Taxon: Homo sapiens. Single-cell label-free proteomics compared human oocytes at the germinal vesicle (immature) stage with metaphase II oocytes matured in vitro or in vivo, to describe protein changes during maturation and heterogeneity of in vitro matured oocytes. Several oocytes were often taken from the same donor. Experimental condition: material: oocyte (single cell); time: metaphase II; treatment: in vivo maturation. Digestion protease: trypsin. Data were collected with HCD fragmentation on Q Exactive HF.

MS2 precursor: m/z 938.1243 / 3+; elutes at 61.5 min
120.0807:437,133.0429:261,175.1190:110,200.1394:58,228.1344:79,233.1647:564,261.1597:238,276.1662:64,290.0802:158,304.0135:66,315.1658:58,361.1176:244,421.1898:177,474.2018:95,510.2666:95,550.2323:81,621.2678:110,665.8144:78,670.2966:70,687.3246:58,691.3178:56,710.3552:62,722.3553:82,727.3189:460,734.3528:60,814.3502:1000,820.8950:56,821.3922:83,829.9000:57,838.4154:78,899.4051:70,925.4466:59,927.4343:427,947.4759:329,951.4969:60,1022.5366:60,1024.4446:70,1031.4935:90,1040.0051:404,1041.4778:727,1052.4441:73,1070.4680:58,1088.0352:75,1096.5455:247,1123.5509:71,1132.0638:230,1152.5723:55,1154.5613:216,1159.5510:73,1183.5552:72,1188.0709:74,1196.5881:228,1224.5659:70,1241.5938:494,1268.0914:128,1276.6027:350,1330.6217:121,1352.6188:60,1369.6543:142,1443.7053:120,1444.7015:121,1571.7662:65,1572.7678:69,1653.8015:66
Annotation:
175.12: y_1
276.17: y_2
510.27: y_4
670.30: y_5
727.32: y_6
814.35: y_7
927.43: y_8
1041.48: y_9
1154.56: y_10
1241.59: y_11
1369.65: y_12
1653.80: y_15
1040.01: y_19(2+)
1096.55: y_20(2+)
1132.06: y_21(2+)
1196.59: y_22(2+)
1276.60: y_23(2+)
261.16: b_2
421.19: b_3
550.23: b_4
621.27: b_5
734.35: b_6
947.48: b_8
1159.55: b_10
1330.62: b_12
665.81: b_12(2+)
1443.71: b_13
722.36: b_13(2+)
1571.77: b_14
829.90: b_15(2+)
1024.44: y_9-NH3
1224.57: y_11-NH3
1352.62: y_12-NH3
1031.49: y_19-NH3(2+)
1088.04: y_20-NH3(2+)
1123.55: y_21-NH3(2+)
1188.07: y_22-NH3(2+)
1268.09: y_23-NH3(2+)
820.90: b_15-H2O(2+)
821.39: b_15-NH3(2+)
233.16: a_2
200.14: int. NL-CO
228.13: int. NL
290.08: int. C(cam)E
315.17: int. SLN
361.12: int. C(cam)EA
474.20: int. LC(cam)EA
120.08: imm F
133.04: imm C(cam)
1444.70: b_13 13C
1572.77: b_14 13C
Candidates: {"FLC(cam)EALGRPDGNLQSLNLSGC(cam)SFTR": "firm, 99%"}
Matched intensity: 92%; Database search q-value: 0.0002; Source protein: NACHT, LRR and PYD domains-containing protein 13 (NLRP13, Q86W25); Protein positions: 914-938; Stretches of unproven order: F1-L2, G7-R8, P9-D10, G11-N12, S22-F23